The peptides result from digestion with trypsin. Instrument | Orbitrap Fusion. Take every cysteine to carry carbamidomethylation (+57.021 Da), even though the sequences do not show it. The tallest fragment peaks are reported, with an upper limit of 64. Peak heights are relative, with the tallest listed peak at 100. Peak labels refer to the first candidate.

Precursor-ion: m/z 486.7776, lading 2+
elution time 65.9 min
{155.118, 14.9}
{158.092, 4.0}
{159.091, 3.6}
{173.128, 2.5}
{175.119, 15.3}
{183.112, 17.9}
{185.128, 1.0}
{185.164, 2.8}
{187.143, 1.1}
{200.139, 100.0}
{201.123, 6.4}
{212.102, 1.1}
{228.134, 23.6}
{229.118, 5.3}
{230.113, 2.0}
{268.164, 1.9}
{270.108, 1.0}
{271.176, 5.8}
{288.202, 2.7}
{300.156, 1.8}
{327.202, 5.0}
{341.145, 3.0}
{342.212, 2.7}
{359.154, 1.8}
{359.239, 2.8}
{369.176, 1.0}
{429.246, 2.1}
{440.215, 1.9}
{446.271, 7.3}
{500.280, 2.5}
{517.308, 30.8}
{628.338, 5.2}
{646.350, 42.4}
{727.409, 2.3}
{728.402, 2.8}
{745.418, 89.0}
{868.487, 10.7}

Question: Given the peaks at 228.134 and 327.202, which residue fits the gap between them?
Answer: The gap amounts to 99.068; the matching residue is valine (V) at residue mass 99.068.

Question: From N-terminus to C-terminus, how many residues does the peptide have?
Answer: 9 residues long.

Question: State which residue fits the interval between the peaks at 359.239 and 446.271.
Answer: Here the gap is 87.032, a match for serine (S) with its residue mass of 87.032.

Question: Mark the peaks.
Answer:
175.119	y1+ +R
288.202	y2+ +L
359.239	y3+ +A
446.271	y4+ +S
517.308	y5+ +A
646.350	y6+ +E
745.418	y7+ +V
228.134	b2+ +NI
327.202	b3+ +V
158.092	y1-NH3+
271.176	y2-NH3+
342.212	y3-NH3+
429.246	y4-NH3+
500.280	y5-NH3+
628.338	y6-H2O+
727.409	y7-H2O+
200.139	a2+
185.128	AL internal
201.123	VE-CO internal
212.102	ASA-H2O internal
229.118	VE internal
230.113	ASA internal
300.156	VEA internal
359.154	EASA internal

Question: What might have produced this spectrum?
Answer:
1) NIVEASALR | confident, 99%